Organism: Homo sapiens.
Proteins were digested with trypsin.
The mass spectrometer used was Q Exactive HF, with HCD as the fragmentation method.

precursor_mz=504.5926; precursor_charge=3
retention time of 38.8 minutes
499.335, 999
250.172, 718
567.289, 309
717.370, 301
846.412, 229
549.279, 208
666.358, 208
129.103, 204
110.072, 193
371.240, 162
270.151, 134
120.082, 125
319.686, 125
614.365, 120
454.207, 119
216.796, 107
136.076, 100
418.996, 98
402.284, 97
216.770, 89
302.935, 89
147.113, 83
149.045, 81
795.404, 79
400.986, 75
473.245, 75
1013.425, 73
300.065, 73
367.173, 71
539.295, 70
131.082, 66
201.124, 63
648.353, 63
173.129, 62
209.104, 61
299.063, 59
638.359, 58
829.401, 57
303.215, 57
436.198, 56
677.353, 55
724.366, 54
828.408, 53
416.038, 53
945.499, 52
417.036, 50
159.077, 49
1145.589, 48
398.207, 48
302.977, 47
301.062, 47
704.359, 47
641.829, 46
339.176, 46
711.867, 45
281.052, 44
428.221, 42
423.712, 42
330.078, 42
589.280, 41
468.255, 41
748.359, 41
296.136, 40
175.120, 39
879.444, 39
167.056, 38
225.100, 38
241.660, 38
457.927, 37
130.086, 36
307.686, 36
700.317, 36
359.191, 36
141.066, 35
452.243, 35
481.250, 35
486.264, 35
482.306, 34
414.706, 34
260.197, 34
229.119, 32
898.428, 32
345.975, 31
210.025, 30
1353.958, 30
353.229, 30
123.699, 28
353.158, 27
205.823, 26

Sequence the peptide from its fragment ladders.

A precursor at m/z 504.5926 with charge 3+ means a neutral mass of 1510.756 Da.

y ladder (C-terminus first), start = water + proton (19.018):
y1 147.113: +128.095 = K
y2 303.215: +156.102 = R
y3 402.284: +99.069 = V
y4 499.335: +97.051 = P
y5 614.365: +115.030 = D
y6 717.370: +103.005 = C
y7 846.412: +129.042 = E
y? 1145.589: +299.177 = a mass that would fit L/I + W
The gap from the last y ion to the whole peptide (MH+) is 366.17, which corresponds to an unassigned stretch

b ions read from the N-terminal end; the starting point is a proton (1.007):
b2 159.077: +158.070 = a mass that would fit A + S, or G + T
b4 367.173: +208.096 = a mass that would fit A + H
b5 454.207: +87.034 = S
b6 567.289: +113.082 = L/I
b7 666.358: +99.069 = V
b8 795.404: +129.046 = E

The steps fix {158.070}{208.096}SLVECDPVRK, where a mass stands for residues that they leave open. L stands for leucine or isoleucine, which have the same mass.

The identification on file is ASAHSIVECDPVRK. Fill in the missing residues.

The gap of 158.070 is AS, calculated 158.069.
The gap of 208.096 is AH, calculated 208.096.
Whole peptide: calculated 1510.756 Da, measured 1510.756.

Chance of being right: 99%
Peak identities: 147.113 (y1), 303.215 (y2), 402.284 (y3), 499.335 (y4), 250.172 (y4++), 614.365 (y5), 307.686 (y5++), 717.370 (y6), 359.191 (y6++), 846.412 (y7), 423.712 (y7++), 473.245 (y8++), 1145.589 (y10), 641.829 (y11++), 677.353 (y12++), 159.077 (b2), 367.173 (b4), 454.207 (b5), 567.289 (b6), 666.358 (b7), 795.404 (b8), 398.207 (b8++), 129.103 (y1-H2O), 130.086 (y1-NH3), 482.306 (y4-NH3), 241.660 (y4-NH3++), 828.408 (y7-H2O), 414.706 (y7-H2O++), 711.867 (y13-H2O++), 141.066 (b2-H2O), 436.198 (b5-H2O), 549.279 (b6-H2O), 648.353 (b7-H2O), 131.082 (a2), 339.176 (a4), 539.295 (a6), 638.359 (a7), 173.129 (internal SI-CO), 201.124 (internal SI), 209.104 (internal AH), 225.100 (internal HS), 229.119 (internal VE), 296.136 (internal SAH), 353.229 (internal PVR), 468.255 (internal DPVR), 110.072 (H immonium)